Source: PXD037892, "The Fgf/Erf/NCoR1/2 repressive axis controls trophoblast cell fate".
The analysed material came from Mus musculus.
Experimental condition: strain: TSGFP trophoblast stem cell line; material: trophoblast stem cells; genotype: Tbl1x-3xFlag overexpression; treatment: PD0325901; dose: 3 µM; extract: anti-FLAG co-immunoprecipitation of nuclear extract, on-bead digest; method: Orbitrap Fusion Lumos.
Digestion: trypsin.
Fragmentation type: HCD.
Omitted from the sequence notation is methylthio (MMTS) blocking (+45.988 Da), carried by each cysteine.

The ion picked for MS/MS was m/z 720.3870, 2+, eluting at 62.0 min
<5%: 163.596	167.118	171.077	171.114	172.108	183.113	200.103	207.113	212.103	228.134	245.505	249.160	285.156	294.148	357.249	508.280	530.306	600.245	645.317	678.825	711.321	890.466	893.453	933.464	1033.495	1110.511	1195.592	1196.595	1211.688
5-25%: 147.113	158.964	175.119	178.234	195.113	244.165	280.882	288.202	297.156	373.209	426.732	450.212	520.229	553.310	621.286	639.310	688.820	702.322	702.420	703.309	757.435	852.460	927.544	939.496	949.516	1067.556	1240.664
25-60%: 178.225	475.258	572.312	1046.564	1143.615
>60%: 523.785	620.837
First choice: QAPPPPPPEPTGVR
ID confidence: good
PTMs: none; Theoretical neutral mass: 1438.7569 Da; Precursor mass error: +1.8 ppm; Bond coverage: 6 of 13; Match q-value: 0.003; Source protein: AT-rich interactive domain-containing protein 3A (Arid3a, Q62431); Observed mass: 1438.759 Da; Stretches of unproven order: Q1-A2, P7-V13
Peak labels: 167.118 int(PP-CO), 172.108 a2+, 175.119 y1+, 195.113 int(PP), 200.103 b2+, 297.156 b3+, 426.732 y8++, 475.258 y9++, 523.785 y10++, 572.312 y11++, 620.837 y12++, 852.460 y8+, 893.453 b9-H2O+, 949.516 y9+, 1046.564 y10+, 1143.615 y11+, 1240.664 y12+